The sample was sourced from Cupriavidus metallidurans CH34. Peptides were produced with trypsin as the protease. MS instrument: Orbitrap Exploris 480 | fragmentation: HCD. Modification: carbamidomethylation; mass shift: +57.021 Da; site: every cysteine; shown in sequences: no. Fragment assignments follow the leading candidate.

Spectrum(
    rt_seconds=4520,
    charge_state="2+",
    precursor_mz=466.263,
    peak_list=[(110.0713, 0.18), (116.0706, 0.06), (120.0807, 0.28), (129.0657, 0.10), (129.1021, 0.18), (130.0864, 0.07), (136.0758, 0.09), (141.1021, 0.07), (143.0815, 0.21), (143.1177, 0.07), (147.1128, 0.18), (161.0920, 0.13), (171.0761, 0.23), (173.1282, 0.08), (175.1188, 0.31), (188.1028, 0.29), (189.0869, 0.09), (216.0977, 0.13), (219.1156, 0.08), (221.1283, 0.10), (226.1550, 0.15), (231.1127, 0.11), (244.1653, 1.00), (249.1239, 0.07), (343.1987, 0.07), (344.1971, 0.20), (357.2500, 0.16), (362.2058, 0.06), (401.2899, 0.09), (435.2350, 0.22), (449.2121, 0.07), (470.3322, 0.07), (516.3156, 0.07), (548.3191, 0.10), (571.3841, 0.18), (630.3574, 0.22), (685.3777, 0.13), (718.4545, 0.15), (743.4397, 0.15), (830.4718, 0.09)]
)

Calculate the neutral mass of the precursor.
Computed: 930.511 Da. Method: (m/z − 1.00728) × 2.

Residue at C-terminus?
R (arginine).

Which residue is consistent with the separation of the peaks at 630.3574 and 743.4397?
Delta = 113.0823; match: leucine or isoleucine (L/I) (residue mass 113.0841).

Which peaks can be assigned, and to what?
175.1188 is y1 | 401.2899 is y3 | 516.3156 is y4 | 630.3574 is y5 | 743.4397 is y6 | 830.4718 is y7 | 189.0869 is b2 | 171.0761 is b2-H2O | 161.0920 is a2

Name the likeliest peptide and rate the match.
TSLNDLLR 99%